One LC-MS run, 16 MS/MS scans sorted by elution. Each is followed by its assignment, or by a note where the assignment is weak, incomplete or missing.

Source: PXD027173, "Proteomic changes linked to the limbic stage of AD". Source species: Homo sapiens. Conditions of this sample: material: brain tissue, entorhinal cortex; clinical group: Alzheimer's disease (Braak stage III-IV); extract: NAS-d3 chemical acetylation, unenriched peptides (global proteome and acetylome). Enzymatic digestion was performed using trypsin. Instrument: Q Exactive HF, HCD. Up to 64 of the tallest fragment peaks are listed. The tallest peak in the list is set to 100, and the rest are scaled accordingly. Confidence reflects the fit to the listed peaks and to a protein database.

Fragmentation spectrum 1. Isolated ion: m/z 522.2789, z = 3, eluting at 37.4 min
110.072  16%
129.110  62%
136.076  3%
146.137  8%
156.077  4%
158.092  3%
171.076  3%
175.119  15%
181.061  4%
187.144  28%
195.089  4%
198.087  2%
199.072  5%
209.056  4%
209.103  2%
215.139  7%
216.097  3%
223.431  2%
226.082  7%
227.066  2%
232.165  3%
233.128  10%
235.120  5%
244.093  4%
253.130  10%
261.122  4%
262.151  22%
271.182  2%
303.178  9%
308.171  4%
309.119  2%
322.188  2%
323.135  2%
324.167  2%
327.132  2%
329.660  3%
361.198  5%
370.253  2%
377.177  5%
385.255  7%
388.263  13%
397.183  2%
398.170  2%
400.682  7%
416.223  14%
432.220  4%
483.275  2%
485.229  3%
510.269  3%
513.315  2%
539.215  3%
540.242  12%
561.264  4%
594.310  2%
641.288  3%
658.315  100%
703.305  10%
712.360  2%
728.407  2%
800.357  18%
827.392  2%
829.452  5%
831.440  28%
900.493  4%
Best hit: QSQALHATSQQPLR - highly likely
Intensity explained: 14% | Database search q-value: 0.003
Matched peaks:
imm. H 110.072
y1-NH3 158.092
y1 175.119
b2-H2O 198.087
b2-NH3 199.072
b2 216.097
b6-H2O++ 324.167
b3-NH3 327.132
y3 385.255
b4-H2O 397.183
b4-NH3 398.170
b5-H2O 510.269
y4 513.315
y6 728.407
y7 829.452
y8 900.493

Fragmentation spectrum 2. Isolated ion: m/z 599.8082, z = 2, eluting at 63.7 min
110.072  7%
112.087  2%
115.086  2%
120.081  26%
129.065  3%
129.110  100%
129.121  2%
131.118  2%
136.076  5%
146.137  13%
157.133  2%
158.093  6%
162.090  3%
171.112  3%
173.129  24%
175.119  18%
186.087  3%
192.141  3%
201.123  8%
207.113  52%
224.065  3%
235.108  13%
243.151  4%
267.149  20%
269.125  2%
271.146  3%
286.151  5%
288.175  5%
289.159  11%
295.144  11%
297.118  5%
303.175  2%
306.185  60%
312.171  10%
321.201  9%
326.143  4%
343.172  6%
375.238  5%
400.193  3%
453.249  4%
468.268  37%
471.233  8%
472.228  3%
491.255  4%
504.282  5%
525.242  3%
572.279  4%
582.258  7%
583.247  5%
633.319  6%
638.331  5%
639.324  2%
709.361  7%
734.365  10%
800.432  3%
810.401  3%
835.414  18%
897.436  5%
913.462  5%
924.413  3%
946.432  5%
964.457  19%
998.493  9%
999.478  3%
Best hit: SITSTAFTTGGR - highly likely
Intensity explained: 20% | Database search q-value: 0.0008
Matched peaks:
imm. R-NH3 112.087
imm. F 120.081
y1-NH3 158.093
a2 173.129
y1 175.119
b2 201.123
y3 289.159
y5 491.255
y6 638.331
y7 709.361
y8 810.401
y9 897.436
y10 998.493

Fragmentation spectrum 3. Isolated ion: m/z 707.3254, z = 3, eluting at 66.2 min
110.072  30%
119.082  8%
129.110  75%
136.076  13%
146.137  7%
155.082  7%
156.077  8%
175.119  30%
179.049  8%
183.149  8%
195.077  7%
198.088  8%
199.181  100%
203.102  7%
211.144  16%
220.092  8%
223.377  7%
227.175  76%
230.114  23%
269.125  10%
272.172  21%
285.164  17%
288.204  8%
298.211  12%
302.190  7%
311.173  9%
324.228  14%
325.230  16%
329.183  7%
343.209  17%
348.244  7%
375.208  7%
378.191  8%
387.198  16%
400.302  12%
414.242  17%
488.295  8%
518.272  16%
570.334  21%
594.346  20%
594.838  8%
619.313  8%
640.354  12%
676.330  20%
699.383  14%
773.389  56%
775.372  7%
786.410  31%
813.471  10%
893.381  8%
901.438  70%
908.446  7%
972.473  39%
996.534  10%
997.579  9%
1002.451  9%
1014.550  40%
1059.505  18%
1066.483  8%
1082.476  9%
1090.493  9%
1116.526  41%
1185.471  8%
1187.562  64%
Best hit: TLHGYSDLDSEEPGTGGAASR - highly likely
Intensity explained: 17% | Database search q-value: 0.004
Matched peaks:
imm. H 110.072
imm. Y 136.076
y1 175.119
y9-H2O++ 378.191
y9++ 387.198
y6 518.272
y7 619.313
y8 676.330
y9 773.389
b9 1002.451

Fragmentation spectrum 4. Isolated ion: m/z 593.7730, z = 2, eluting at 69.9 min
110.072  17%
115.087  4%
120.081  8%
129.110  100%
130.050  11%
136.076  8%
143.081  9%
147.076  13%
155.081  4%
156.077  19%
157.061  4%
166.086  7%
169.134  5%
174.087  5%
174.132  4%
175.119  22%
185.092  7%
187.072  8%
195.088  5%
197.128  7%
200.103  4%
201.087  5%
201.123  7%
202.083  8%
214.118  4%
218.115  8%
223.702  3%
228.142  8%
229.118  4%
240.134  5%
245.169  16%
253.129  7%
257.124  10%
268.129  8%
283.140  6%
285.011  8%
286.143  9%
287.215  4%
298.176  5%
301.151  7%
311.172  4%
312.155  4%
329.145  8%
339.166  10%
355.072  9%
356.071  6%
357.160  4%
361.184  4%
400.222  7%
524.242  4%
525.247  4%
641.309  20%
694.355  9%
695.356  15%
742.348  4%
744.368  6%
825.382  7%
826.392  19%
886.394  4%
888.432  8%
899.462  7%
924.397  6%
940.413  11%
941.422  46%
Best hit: NSVNMPGMVTH - almost certain
Intensity explained: 16% | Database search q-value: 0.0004
Matched peaks:
imm. H 110.072
y1 156.077
a2 174.087
b2 202.083
y2 257.124
b3-H2O 283.140
b3 301.151
y6-H2O++ 312.155
y6 641.309
y8 886.394

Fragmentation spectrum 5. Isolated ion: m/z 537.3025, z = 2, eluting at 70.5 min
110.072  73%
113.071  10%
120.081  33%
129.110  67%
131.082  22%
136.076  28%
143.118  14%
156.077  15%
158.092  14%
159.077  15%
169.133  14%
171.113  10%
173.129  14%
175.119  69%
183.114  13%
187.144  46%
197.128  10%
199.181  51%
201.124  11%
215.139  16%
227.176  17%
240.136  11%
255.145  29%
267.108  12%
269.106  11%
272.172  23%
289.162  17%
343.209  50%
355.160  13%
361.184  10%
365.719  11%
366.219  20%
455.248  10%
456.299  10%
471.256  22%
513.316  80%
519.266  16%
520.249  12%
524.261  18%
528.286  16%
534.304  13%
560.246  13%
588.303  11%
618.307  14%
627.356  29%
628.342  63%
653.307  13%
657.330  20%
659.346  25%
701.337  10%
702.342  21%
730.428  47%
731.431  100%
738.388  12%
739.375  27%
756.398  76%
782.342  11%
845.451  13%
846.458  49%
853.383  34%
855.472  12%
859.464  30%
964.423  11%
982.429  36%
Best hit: TITVALADGGR - more likely than not
Matched peaks:
y1-NH3 158.092
y1 175.119
a2 187.144
b2-H2O 197.128
b2 215.139
y3 289.162
y7 659.346
y9 859.464

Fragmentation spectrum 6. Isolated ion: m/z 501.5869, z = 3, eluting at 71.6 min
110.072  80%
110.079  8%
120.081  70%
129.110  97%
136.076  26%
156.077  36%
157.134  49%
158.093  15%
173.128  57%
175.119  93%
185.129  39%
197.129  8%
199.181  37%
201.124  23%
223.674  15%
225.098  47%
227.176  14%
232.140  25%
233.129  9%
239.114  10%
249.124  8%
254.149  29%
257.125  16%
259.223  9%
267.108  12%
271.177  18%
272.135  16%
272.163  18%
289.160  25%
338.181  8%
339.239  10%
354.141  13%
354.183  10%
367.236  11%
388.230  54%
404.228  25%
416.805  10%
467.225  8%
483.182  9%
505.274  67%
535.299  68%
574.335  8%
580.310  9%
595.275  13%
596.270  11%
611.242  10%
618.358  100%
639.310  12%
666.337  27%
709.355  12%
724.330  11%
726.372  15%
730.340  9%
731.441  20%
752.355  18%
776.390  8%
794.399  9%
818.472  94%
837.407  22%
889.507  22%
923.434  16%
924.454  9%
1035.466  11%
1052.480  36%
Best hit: ILSHEEQMFVNR - almost certain
Intensity explained: 39% | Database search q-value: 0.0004
Matched peaks:
imm. H 110.072
imm. F 120.081
y1-NH3 158.093
y1 175.119
a2 199.181
b2 227.176
y2-NH3 272.135
y2 289.160
internal-LSH 338.181
internal-SHE 354.141
y3 388.230
internal-LSHE 467.225
internal-SHEE 483.182
y4 535.299
b5 580.310
y9++ 595.275
y5 666.337
b6 709.355
y6 794.399
b7 837.407
y7 923.434
y8-NH3 1035.466
y8 1052.480

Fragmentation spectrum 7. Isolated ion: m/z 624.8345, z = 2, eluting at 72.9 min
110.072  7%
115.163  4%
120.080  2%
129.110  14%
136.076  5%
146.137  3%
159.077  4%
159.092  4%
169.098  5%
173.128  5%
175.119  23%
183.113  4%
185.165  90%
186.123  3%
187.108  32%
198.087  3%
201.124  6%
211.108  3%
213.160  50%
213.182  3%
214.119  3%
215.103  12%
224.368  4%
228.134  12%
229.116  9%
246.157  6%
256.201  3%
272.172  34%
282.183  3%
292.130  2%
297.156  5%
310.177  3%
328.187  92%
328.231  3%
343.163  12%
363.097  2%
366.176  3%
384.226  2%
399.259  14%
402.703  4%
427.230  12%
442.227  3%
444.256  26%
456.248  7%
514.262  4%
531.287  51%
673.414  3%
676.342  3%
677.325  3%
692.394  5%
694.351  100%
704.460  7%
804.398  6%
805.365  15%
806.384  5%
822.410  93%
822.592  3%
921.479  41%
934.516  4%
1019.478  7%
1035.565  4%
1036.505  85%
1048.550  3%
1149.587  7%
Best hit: VLDVQYSPTAR - almost certain
Intensity explained: 81% | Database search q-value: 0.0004
Matched peaks:
imm. Y 136.076
y1 175.119
a2 185.165
internal-DV-CO 187.108
internal-LD-CO 201.124
b2 213.160
internal-DV 215.103
internal-VQ 228.134
internal-LD 229.116
y2 246.157
internal-QY 292.130
b3-H2O 310.177
b3 328.187
internal-DVQ 343.163
y7-H2O++ 402.703
y4-NH3 427.230
y4 444.256
internal-LDVQ 456.248
y5-NH3 514.262
y5 531.287
y6-H2O 676.342
y6-NH3 677.325
y6 694.351
y7-H2O 804.398
y7 822.410
y8 921.479
y9-NH3 1019.478
y9 1036.505
y10 1149.587

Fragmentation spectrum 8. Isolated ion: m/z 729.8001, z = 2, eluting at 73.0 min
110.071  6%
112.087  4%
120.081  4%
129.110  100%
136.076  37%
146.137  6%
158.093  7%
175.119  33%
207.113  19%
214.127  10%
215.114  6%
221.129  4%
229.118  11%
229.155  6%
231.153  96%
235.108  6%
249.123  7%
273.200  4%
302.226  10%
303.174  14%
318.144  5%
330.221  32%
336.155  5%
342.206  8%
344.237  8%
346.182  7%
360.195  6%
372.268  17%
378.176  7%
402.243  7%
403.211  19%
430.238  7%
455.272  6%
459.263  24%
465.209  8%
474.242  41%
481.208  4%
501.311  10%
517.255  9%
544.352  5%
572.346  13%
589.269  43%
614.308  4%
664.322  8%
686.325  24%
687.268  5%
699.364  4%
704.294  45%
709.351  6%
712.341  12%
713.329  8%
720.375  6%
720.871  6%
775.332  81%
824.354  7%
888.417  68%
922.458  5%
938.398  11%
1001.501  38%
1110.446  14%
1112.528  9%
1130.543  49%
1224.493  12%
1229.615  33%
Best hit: AYNGDNC[+57.0215]FNPMR - almost certain
Intensity explained: 17% | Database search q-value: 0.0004
Matched peaks:
imm. R-NH3 112.087
imm. F 120.081
imm. Y 136.076
y1-NH3 158.093
y1 175.119
a2 207.113
b2 235.108
y3 403.211
y4 517.255
y5 664.322
y6 824.354
y7 938.398
y9 1110.446
y10 1224.493

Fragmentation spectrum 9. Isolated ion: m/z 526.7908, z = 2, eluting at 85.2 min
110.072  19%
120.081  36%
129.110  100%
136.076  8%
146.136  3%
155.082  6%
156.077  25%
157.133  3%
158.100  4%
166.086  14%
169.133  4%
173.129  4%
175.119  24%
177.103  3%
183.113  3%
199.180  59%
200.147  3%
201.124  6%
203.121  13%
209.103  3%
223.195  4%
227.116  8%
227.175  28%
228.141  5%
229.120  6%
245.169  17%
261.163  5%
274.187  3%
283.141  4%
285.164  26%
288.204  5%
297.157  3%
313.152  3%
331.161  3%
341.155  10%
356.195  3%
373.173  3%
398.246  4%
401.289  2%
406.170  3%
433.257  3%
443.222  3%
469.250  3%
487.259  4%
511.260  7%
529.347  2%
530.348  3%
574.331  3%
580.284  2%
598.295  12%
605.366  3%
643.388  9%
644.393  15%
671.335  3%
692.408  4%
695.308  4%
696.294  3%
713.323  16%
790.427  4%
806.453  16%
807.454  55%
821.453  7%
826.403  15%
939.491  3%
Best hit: LLLDSGINAH - almost certain
Intensity explained: 32% | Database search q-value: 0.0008
Matched peaks:
imm. H 110.072
y1 156.077
a2 199.180
y2-H2O 209.103
y2 227.116
b2 227.175
y3 341.155
internal-GINA 356.195
internal-LDSG 373.173
y5 511.260
y6-H2O 580.284
y6 598.295
y7-H2O 695.308
y7-NH3 696.294
y7 713.323
y8 826.403
y9 939.491

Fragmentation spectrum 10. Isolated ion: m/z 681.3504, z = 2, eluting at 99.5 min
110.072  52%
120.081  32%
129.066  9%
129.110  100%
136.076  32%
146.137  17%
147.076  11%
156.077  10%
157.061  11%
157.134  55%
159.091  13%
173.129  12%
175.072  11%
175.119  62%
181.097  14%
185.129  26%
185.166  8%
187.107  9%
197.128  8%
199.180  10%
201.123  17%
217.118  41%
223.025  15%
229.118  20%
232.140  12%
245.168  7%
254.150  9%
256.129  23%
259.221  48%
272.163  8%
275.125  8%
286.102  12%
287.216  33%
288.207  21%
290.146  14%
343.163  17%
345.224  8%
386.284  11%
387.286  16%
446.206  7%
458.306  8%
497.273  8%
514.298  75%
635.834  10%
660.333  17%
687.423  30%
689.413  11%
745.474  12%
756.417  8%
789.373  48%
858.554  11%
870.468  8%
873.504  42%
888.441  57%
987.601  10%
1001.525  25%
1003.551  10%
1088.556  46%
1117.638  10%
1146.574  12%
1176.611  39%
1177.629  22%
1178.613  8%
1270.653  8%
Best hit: SSVSLVEQLEDR - almost certain
Intensity explained: 25% | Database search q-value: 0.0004
Matched peaks:
a2 147.076
b2-H2O 157.061
b2 175.072
y1 175.119
b3-H2O 256.129
y2 290.146
b4-H2O 343.163
y5 660.333
y6 789.373
y7 888.441
y8 1001.525
y9 1088.556

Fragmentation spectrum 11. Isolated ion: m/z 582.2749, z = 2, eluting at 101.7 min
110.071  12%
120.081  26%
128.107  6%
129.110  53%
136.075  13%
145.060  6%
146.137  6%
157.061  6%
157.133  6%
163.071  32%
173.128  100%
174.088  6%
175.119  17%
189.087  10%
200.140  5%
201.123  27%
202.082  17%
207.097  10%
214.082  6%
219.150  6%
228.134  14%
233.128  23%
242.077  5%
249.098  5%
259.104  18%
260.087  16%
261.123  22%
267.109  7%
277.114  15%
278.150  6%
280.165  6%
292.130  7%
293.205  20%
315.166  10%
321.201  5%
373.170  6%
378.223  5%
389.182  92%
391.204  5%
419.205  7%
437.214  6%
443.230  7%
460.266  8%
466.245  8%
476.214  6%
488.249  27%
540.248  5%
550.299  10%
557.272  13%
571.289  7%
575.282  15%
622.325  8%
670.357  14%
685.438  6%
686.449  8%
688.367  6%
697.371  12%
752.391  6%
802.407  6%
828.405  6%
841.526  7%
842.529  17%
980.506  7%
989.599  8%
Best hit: EHGLIFMETS - highly likely
Intensity explained: 12% | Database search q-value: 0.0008
Matched peaks:
imm. H 110.071
imm. F 120.081
y2-H2O 189.087
y2 207.097
b2-H2O 249.098
b2 267.109
b4-H2O 419.205
b4 437.214
b5 550.299
b6 697.371
b7 828.405

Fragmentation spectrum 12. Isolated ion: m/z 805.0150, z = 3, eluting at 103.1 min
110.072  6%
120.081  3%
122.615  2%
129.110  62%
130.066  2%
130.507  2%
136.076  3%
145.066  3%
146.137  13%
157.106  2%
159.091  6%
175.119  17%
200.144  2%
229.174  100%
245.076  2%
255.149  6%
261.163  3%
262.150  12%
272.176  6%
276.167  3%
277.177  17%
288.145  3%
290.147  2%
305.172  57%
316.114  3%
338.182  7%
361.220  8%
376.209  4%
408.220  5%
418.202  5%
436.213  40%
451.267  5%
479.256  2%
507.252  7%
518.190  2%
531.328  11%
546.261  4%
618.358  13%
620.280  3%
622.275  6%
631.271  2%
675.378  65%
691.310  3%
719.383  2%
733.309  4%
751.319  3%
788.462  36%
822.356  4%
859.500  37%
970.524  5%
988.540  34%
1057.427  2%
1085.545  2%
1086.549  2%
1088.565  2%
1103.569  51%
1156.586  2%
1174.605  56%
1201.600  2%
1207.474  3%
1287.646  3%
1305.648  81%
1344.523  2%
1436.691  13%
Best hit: WLDGTLGYYHDETAQDEEDR - about even
Matched peaks:
imm. H 110.072
imm. Y 136.076
imm. W 159.091
y1 175.119
a2 272.176
y2 290.147
y18++ 1057.427
y10 1207.474
y11 1344.523

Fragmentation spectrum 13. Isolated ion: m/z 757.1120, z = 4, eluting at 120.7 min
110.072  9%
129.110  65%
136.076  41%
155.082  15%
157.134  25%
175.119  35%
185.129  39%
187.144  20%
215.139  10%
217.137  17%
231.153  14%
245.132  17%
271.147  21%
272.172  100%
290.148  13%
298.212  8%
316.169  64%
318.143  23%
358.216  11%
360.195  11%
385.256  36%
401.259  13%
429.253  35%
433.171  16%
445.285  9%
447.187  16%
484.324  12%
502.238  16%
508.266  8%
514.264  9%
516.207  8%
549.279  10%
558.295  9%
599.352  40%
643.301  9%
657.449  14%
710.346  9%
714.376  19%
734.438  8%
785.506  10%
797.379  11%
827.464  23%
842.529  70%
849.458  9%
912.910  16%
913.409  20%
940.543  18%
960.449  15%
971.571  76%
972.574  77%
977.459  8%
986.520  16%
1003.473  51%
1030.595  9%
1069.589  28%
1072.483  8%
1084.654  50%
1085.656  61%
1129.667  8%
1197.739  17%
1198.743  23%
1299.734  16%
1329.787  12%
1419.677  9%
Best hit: PVPGYEPGYIPGYDTPGYVPGYHGPGYR - highly likely
Intensity explained: 15% | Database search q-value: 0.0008
Matched peaks:
imm. H 110.072
imm. Y 136.076
y1 175.119
y9++ 502.238
b5 514.264
y5 549.279
b6 643.301
y13++ 710.346
b8 797.379
b9 960.449
y9 1003.473
y13 1419.677

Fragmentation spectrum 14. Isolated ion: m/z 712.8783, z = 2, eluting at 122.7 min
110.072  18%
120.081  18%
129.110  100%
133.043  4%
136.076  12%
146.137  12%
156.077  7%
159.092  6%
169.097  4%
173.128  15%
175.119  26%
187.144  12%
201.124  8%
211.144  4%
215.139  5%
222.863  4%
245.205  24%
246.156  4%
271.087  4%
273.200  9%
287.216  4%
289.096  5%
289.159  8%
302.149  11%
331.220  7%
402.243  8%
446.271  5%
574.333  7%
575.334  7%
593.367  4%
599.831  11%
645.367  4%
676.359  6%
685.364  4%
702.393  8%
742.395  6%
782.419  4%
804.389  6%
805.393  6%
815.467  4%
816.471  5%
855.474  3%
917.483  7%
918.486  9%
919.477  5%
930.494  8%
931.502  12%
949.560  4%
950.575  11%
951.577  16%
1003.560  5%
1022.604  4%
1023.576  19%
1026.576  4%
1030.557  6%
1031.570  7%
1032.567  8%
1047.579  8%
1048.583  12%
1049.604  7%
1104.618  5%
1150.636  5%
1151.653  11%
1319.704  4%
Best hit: QC[+57.0215]LPALGLWNPR - more likely than not
Matched peaks:
imm. C(cam) 133.043
imm. W 159.092
y1 175.119
b2-H2O 271.087
b2 289.096
y5 685.364
y6 742.395
y7 855.474
y9 1023.576

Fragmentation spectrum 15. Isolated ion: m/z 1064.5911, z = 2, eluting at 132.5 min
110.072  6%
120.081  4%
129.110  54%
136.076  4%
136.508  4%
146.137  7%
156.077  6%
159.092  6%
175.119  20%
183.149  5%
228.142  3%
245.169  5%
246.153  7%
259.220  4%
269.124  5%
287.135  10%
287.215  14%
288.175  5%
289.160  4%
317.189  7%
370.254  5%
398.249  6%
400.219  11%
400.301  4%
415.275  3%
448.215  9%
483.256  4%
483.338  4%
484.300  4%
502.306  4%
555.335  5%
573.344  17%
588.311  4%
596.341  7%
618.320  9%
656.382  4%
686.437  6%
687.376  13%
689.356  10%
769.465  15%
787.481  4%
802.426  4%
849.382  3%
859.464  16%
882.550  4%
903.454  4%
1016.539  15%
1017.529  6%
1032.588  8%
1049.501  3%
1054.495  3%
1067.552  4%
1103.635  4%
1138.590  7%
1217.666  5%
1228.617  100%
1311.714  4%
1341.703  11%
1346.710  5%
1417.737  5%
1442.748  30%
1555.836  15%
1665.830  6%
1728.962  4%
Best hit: SSQ[+0.9840]LKIKIPDLTDVNAIDR picked at isotope +1 - about even
Matched peaks:
y1 175.119
y5 588.311
y6 687.376
y8 903.454
y9 1016.539
y11 1228.617
y12 1341.703

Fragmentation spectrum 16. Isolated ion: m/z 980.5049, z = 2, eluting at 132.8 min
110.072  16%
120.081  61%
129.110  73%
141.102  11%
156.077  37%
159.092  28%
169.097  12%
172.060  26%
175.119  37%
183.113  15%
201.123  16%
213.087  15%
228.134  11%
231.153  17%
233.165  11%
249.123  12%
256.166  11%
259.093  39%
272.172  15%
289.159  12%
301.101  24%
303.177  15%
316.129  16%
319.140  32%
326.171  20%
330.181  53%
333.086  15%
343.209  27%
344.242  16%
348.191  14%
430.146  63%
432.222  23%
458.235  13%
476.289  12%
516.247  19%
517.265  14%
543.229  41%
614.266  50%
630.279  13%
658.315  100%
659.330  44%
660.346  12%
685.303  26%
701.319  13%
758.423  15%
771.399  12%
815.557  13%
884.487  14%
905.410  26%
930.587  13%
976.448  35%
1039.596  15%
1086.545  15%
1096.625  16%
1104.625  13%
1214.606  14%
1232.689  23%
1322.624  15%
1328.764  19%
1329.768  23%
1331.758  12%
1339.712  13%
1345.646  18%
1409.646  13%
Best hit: VTFLC[+57.0215]GDAGPLAVGAVIYH - highly likely
Intensity explained: 24% | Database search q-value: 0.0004
Matched peaks:
imm. H 110.072
imm. F 120.081
y1 156.077
b2-H2O 183.113
b2 201.123
internal-AVG 228.134
y2 319.140
b3-H2O 330.181
internal-C[+57.0215]GD 333.086
b3 348.191
y3 432.222
y7 758.423
y10 1039.596
y11 1096.625
y14 1339.712